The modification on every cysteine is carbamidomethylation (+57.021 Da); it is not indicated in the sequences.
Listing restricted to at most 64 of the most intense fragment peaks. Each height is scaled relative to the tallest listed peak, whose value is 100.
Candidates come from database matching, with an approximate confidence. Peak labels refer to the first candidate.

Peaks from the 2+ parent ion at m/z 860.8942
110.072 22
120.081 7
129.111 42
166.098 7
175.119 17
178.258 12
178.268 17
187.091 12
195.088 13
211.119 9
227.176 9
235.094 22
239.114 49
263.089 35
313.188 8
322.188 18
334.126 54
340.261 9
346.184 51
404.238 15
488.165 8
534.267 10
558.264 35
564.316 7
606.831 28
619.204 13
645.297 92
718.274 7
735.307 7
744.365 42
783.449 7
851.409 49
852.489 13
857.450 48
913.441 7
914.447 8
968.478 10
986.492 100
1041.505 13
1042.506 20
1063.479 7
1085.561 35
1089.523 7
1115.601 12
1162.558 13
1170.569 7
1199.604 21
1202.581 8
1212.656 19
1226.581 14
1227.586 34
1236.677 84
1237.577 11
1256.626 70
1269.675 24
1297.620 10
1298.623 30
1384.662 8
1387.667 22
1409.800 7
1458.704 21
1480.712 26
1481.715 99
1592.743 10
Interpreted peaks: y9 = 986.492, y6 = 645.297, y12 = 1256.626, b3 = 334.126, y3 = 346.184, y8 = 857.450, y7 = 744.365, y5 = 558.264, b2 = 263.089, y10 = 1085.561, a2 = 235.094, y13 = 1387.667, y14 = 1458.704, y11 = 1199.604, y1 = 175.119, b6-NH3 = 619.204, y9-H2O = 968.478, b7-NH3 = 718.274, b7 = 735.307
Peptide call: MMAMGNVELVSPDGNR
Confidence: almost certain, 99%
Mass error: -0.2 ppm | Cleavages seen: 12 of 15 | From protein: LPS-assembly protein LptD (lptD, Q2KA81) | Taxon: Rhizobium etli

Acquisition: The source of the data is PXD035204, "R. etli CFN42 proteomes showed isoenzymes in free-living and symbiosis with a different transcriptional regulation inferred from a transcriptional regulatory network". Derived from Rhizobium etli CFN 42. The sample: strain: CFN42; material: free-living cells; setting: free-living culture; time: 6 h growth; medium: minimal medium with ammonium chloride and succinate. Digestion protease: trypsin. Fragmentation: HCD; instrument: LTQ.